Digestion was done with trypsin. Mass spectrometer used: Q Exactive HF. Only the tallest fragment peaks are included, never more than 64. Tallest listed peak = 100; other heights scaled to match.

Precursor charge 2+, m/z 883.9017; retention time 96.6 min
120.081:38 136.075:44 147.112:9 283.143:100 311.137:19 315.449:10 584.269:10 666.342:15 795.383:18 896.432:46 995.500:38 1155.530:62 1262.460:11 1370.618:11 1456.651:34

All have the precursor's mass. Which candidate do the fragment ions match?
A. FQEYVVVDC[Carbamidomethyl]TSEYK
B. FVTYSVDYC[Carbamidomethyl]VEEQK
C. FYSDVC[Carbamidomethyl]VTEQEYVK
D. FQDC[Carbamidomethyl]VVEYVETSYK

Candidate C: FYSDVC[Carbamidomethyl]VTEQEYVK.

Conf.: 99%
Peaks accounted for:
120.081 F immonium
136.075 Y immonium
147.112 y1
283.143 a2
311.137 b2
666.342 y5
795.383 y6
896.432 y7
995.500 y8
1155.530 y9
1456.651 y12